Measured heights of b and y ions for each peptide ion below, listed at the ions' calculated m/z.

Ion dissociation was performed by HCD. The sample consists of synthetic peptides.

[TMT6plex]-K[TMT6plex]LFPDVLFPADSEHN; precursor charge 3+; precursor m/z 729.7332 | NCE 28
270.1197: 440 y2
350.7597: 100 b2²⁺
385.1592: 90 y7²⁺
424.2939: 809 b3²⁺
458.6934: 80 y8²⁺
486.1943: 170 y4
530.3338: 709 b5²⁺
579.8680: 290 b6²⁺
601.2213: 80 y5
636.4100: 799 b7²⁺
709.9442: 999 b8²⁺
769.3111: 549 y7
851.5026: 220 b11²⁺
916.3795: 270 y8
959.5400: 779 b13²⁺
1128.5320: 160 y10
1271.8127: 90 b7
1340.6117: 120 y12
1418.8812: 120 b8

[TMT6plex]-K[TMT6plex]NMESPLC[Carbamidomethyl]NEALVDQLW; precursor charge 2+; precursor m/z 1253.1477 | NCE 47
205.0972: 333 y1
318.1812: 59 y2
587.4281: 823 b1
701.4710: 999 b2
709.8804: 294 b8²⁺
766.9019: 411 b9²⁺
831.4232: 98 b10²⁺
832.5115: 392 b3
961.5541: 901 b4
1048.5862: 588 b5
1145.6389: 59 b6
1258.7230: 157 b7

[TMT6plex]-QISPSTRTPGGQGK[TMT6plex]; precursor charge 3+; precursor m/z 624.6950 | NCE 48
358.2288: 999 b1
376.2757: 150 y1
386.7294: 60 y6²⁺
433.2972: 290 y2
471.3128: 350 b2
500.2929: 40 b7²⁺
515.3038: 30 y8²⁺
558.3448: 410 b3
561.3558: 50 y3
565.8276: 10 y9²⁺
618.3773: 100 y4
657.8700: 30 y11²⁺
675.3987: 180 y5
701.3860: 50 y12²⁺
742.4297: 70 b5
757.9280: 40 y13²⁺
772.4515: 310 y6
843.4774: 50 b6
873.4991: 50 y7
1314.7328: 20 y11

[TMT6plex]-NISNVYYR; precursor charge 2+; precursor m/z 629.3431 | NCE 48
175.1190: 999 y1
338.1823: 130 y2
344.2131: 809 b1
457.2972: 310 b2
501.2456: 70 y3
544.3292: 300 b3
600.3140: 60 y4
658.3721: 629 b4
714.3569: 30 y5
757.4406: 100 b5
801.3890: 40 y6
914.4730: 20 y7

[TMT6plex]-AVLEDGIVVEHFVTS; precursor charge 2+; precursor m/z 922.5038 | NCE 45
207.0975: 30 y2
301.2073: 400 b1
400.2757: 480 b2
513.3598: 310 b3
642.4024: 190 b4
757.4293: 370 b5
814.4508: 999 b6
927.5349: 559 b7
1026.6033: 200 b8
1125.6716: 40 b9
1254.7142: 30 b10

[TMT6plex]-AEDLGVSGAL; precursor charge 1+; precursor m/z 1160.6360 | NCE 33
301.2073: 130 b1
430.2499: 190 b2
545.2769: 999 b3
658.3609: 320 b4
715.3824: 659 b5
814.4508: 460 b6
901.4828: 200 b7
958.5043: 170 b8
1029.5414: 180 b9

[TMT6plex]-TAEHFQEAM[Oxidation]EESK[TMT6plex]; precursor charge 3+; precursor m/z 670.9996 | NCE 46
331.2179: 100 b1
334.6819: 440 b4²⁺
376.2757: 120 y1
402.2550: 190 b2
408.2161: 70 b5²⁺
463.3078: 180 y2
472.2454: 80 b6²⁺
531.2976: 999 b3
536.7667: 40 b7²⁺
592.3503: 110 y3
668.3565: 320 b4
721.3929: 80 y4
815.4249: 50 b5
943.4835: 10 b6

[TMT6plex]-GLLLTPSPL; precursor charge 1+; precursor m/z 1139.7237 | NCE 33
229.1547: 180 y2
287.1917: 70 b1
316.1867: 30 y3
400.2757: 340 b2
413.2395: 70 y4
513.3598: 739 b3
514.2871: 40 y5
626.4438: 919 b4
727.4915: 999 b5
911.5764: 130 b7

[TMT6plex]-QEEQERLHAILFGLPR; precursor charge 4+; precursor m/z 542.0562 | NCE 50
120.0811: 729 immonium F
175.1190: 430 y1
193.1315: 10 y3²⁺
272.1717: 300 y2
358.2288: 310 b1
385.2558: 50 y3
442.2773: 450 y4
487.2714: 290 b2
515.2618: 999 b6²⁺
571.8038: 140 b7²⁺
589.3456: 430 y5
616.3140: 250 b3
640.3333: 310 b8²⁺
675.8518: 40 b9²⁺
702.4297: 220 y6
732.3939: 20 b10²⁺
744.3726: 180 b4
815.5138: 30 y7
873.4152: 200 b5
1029.5162: 20 b6
1142.6003: 20 b7
1279.6592: 20 b8

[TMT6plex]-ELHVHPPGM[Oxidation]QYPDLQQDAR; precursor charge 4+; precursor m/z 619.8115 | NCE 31
175.1190: 60 y1
246.1561: 190 y2
305.1815: 20 b3²⁺
359.2128: 30 b1
361.1830: 50 y3
366.2082: 40 b8³⁺
415.2200: 170 b9³⁺
423.2452: 90 b5²⁺
457.9062: 130 b10³⁺
471.7356: 140 y8²⁺
489.2416: 120 y4
512.2607: 50 b11³⁺
548.8087: 190 b8²⁺
553.2673: 20 y9²⁺
609.3558: 50 b3
617.3002: 130 y5
622.3264: 490 b9²⁺
686.3557: 749 b10²⁺
708.4242: 100 b4
730.3842: 200 y6
767.8873: 210 b11²⁺
845.4831: 260 b5
873.9272: 110 b13²⁺
930.4692: 10 b14²⁺
942.4639: 999 y8
1105.5272: 20 y9

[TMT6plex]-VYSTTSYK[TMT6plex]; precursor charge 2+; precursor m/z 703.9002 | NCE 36
329.2386: 799 b1
376.2757: 440 y1
492.3019: 350 b2
539.3391: 200 y2
579.3340: 240 b3
626.3711: 370 y3
680.3817: 210 b4
727.4188: 310 y4
781.4293: 80 b5
828.4664: 240 y5
868.4614: 210 b6
915.4985: 440 y6
1031.5247: 60 b7
1078.5618: 999 y7

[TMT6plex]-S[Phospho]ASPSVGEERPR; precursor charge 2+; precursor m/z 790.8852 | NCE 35
175.1190: 410 y1
272.1717: 999 y2
397.1686: 460 b1
428.2728: 709 y3
513.7700: 210 y9²⁺
555.2377: 120 b3
557.3154: 709 y4
592.8046: 210 y11²⁺
686.3580: 60 y5
703.8293: 90 b11²⁺
743.3795: 370 y6
842.4479: 110 y7
1024.4550: 110 b8
1026.5327: 699 y9
1113.5647: 220 y10
1153.4976: 90 b9
1184.6018: 260 y11

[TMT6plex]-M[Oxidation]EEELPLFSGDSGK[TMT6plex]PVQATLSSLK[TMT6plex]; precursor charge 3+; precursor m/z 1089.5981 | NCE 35
376.2757: 543 y1
377.2056: 65 b1
489.3598: 174 y2
506.2482: 43 b2
576.3918: 261 y3
635.2908: 87 b3
663.4238: 369 y4
764.3334: 261 b4
776.5079: 217 y5
815.5188: 65 y11²⁺
844.0295: 87 y12²⁺
887.5456: 608 y13²⁺
945.0590: 65 y14²⁺
948.5927: 348 y7
973.5698: 65 y15²⁺
998.0109: 109 b14²⁺
1017.0858: 174 y16²⁺
1076.6512: 282 y8
1087.5543: 43 b7
1090.6200: 174 y17²⁺
1147.1620: 43 y18²⁺
1175.7197: 65 y9
1195.6884: 630 y19²⁺
1234.6227: 22 b8
1252.2305: 109 y20²⁺
1272.7725: 999 y10
1381.2731: 43 y22²⁺
1445.7943: 43 y23²⁺
1446.2593: 65 b23²⁺
1493.7031: 65 b11